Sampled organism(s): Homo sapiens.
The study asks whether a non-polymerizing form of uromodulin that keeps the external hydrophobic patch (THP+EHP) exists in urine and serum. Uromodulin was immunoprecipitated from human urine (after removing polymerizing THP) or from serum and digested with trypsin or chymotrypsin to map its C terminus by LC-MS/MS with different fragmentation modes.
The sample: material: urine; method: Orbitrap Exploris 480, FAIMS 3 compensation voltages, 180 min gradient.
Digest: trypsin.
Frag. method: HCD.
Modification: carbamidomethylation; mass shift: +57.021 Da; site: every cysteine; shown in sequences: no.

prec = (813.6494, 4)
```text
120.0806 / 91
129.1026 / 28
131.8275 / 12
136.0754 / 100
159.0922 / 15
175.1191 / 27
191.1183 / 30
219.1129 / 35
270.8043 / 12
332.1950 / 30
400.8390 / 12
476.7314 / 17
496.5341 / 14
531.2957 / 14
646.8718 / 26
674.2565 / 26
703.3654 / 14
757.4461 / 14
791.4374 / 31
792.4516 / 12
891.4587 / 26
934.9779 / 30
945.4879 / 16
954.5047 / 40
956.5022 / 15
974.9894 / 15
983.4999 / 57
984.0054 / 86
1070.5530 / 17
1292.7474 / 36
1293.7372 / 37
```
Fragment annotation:
y_1 +R	175.1191
y_6	791.4374
y_7 +Y	954.5047
y_10 +PLK	1292.7474
y_10++	646.8718
y_15++	891.4587
y_16++ +S	934.9779
y_17++ +P	983.4999
b_2 +FA	219.1129
b_3 +L	332.1950
y_17-NH3++	974.9894
a_2	191.1183
Imm-F	120.0806
Imm-Y	136.0754
y_17++ isotope	984.0054
Potential peptides:
#1 FALLMTNCYATPSSN(+0.98)ATDPLKYFIIQDR 0.80
#2 another sequence or form 0.20